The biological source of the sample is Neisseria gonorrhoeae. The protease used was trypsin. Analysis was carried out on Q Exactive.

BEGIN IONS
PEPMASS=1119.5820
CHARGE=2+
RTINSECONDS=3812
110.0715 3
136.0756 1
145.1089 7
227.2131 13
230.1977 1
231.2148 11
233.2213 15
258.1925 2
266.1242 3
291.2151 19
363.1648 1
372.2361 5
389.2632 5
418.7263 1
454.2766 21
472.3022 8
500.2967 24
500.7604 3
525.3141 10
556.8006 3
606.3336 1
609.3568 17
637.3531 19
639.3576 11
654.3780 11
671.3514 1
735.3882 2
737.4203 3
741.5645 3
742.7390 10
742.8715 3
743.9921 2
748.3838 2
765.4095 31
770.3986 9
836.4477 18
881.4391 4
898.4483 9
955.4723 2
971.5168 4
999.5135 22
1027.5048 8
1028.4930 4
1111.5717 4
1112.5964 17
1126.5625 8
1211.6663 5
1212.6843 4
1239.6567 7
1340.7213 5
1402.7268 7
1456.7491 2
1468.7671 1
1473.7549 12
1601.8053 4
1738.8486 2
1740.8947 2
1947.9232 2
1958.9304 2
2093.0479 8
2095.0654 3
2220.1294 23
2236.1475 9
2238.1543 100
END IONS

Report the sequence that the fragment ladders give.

Converting the precursor at m/z 1119.5820 (2+) to neutral mass gives 2237.149 Da.

y ions in order from the C-terminus, measured from water plus a proton (19.018):
y1 291.2151: +272.1973 = K(+144.10)
y2 454.2766: +163.0615 = Y
y3 525.3141: +71.0375 = A
y4 639.3576: +114.0435 = N
y5 770.3986: +131.0410 = M
y6 898.4483: +128.0497 = Q
y7 1027.5048: +129.0565 = E
y8 1126.5625: +99.0577 = V
y9 1239.6567: +113.0942 = L/I
y10 1402.7268: +163.0701 = Y
y11 1473.7549: +71.0281 = A
y12 1601.8053: +128.0504 = Q
y13 1738.8486: +137.0433 = H
End of the y ladder to MH+: 499.31 = unidentified residues

b ions read from the N-terminal end; the starting point is a proton (1.007):
b1 258.1925: +257.1852 = L/I with the terminal +144.10
b? 372.2361: +114.0436 = tentatively N, or G + G
b? 500.2967: +128.0606 = Q
b? 637.3531: +137.0564 = H
b? 765.4095: +128.0564 = Q
b? 836.4477: +71.0382 = A
b? 999.5135: +163.0658 = Y
b? 1112.5964: +113.0829 = L/I
b? 1211.6663: +99.0699 = V
b? 1340.7213: +129.0550 = E
b? 1468.7671: +128.0458 = Q

Sequence with mass gaps: [+144.1021]-L[gap 114.0436]QHQAYLVEQMNAYK[+144.1021]. Mass does not tell L from I, so L stands for either.

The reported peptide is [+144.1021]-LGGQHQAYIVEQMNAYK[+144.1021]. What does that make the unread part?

114.0436: GG, 114.043 by calculation
Peptide mass: 2237.151 Da (calculated).

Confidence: very strong, 99%
Ion assignments:
291.2151	y(1)
454.2766	y(2)
525.3141	y(3)
639.3576	y(4)
770.3986	y(5)
898.4483	y(6)
1027.5048	y(7)
1126.5625	y(8)
1239.6567	y(9)
1402.7268	y(10)
1473.7549	y(11)
1601.8053	y(12)
1738.8486	y(13)
258.1925	b(1)
372.2361	b(3)
500.2967	b(4)
637.3531	b(5)
765.4095	b(6)
836.4477	b(7)
999.5135	b(8)
1112.5964	b(9)
556.8006	b(9)++
1211.6663	b(10)
606.3336	b(10)++
1340.7213	b(11)
1468.7671	b(12)
1947.9232	b(16)
881.4391	y(6)-NH3
748.3838	b(6)-NH3
230.1977	a(1)
472.3022	a(4)
609.3568	a(5)
737.4203	a(6)
971.5168	a(8)
2238.1543	p
266.1242	int(QH)
363.1648	int(QAY)
110.0715	immonium H
136.0756	immonium Y
145.1089	cleaved tag